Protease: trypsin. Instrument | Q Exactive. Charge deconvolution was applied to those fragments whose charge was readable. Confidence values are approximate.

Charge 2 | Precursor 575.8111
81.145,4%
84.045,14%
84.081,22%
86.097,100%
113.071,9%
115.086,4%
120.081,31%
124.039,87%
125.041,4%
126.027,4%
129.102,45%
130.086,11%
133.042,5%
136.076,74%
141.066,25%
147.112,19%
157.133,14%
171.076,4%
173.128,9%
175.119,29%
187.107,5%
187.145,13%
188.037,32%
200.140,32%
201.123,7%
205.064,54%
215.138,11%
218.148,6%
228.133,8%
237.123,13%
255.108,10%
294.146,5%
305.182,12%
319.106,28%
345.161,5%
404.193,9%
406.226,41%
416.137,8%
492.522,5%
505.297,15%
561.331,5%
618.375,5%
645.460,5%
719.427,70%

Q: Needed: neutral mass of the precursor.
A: First m/z − 1.00728, then × 2: 1149.608 Da.

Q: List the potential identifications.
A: GM(+15.99)NITIVTSAK, probability 99%

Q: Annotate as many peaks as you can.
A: 84.081 imm. K-NH3, 86.097 imm. L/I, 129.102 y1-H2O, 130.086 y1-NH3, 141.066 b2-CH4SO, 147.112 y1, 187.145 IT-CO internal, 200.140 y2-H2O, 201.123 y2-NH3, 205.064 b2, 215.138 IT internal, 218.148 y2, 228.133 NI internal, 255.108 b3-CH4SO, 305.182 y3, 319.106 b3, 406.226 y4, 505.297 y5, 618.375 y6, 719.427 y7

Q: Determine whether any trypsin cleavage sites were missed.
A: None.

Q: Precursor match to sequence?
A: The mass error is +1.1 ppm, as the calculated m/z is 575.8105.

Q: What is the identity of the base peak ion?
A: The signal at m/z 86.097 is annotated imm. L/I: the immonium ion of leucine or isoleucine.